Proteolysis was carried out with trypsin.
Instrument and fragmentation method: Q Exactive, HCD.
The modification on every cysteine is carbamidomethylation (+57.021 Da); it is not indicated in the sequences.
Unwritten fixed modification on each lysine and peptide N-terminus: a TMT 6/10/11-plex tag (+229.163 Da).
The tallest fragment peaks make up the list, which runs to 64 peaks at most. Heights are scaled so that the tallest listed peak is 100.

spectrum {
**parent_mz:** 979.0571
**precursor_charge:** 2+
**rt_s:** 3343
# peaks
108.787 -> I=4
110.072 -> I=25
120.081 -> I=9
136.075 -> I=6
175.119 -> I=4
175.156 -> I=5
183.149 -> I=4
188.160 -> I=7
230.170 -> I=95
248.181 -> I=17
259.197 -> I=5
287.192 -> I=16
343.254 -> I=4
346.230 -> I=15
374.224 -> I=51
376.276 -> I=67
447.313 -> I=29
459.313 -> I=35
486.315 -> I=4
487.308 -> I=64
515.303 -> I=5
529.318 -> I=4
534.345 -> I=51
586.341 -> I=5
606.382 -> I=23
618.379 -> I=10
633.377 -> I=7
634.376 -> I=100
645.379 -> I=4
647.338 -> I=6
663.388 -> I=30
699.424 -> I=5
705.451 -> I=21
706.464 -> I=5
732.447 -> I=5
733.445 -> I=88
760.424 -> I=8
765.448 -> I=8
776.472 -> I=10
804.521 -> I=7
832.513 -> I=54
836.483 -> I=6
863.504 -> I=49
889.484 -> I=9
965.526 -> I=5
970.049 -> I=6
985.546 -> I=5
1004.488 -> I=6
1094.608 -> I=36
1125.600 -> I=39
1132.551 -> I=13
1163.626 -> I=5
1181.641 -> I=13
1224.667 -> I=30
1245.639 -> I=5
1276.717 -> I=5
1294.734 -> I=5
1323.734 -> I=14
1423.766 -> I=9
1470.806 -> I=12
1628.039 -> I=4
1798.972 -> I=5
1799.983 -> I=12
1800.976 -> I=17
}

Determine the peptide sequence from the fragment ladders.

Given a precursor m/z of 979.0571 and a charge of 2+, the neutral mass equals 1956.100 Da.

y series, C-terminal residue first, counted from water plus a proton (19.018):
y1 376.276: +357.258 = K(+229.16)
y2 447.313: +71.037 = A
y3 534.345: +87.032 = S
y4 663.388: +129.043 = E
y5 776.472: +113.084 = L/I
y6 863.504: +87.032 = S
y8 1125.600: +262.096 = a gap, perhaps D + F, or M + M
y9 1224.667: +99.067 = V
y10 1323.734: +99.067 = V
y11 1470.806: +147.072 = F
Last y ion to whole peptide (MH+): 486.30 = a gap, perhaps R + T, after taking off the terminal +229.16

b-ion series, N-terminus onward, starting at 1.007 (a proton):
b1 287.192: +286.185 = G with the terminal +229.16
b2 374.224: +87.032 = S
b3 487.308: +113.084 = L/I
b4 634.376: +147.068 = F
b5 733.445: +99.069 = V
b6 832.513: +99.068 = V
b8 1094.608: +262.095 = a gap, perhaps D + F, or M + M
b9 1181.641: +87.033 = S
b10 1294.734: +113.093 = L/I
b11 1423.766: +129.032 = E
From the end of the b ladder to the whole peptide (MH+, less water): 515.33 = a gap (residues unknown)

Putting the steps together: GSLFVV<262.095>SLESAK. This is not a full sequence. Leu and Ile weigh the same, so both are written L.

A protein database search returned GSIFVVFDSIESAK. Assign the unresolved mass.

FD accounts for the 262.095 gap (calc. 262.095).
Total: 1956.097 Da calculated, 1956.100 Da from the precursor.

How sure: confident, 99%
Fragment matches:
y1 376.276
y2 447.313
y3 534.345
y4 663.388
y5 776.472
y6 863.504
y8 1125.600
y9 1224.667
y10 1323.734
y11 1470.806
b1 287.192
b2 374.224
b3 487.308
b4 634.376
b5 733.445
b6 832.513
b8 1094.608
b9 1181.641
b10 1294.734
b11 1423.766
y4-H2O 645.379
b9-H2O 1163.626
b10-H2O 1276.717
a1 259.197
a2 346.230
a3 459.313
a4 606.382
a5 705.451
a6 804.521
p-H2O 2+ 970.049
Imm-F 120.081
whole tag 230.170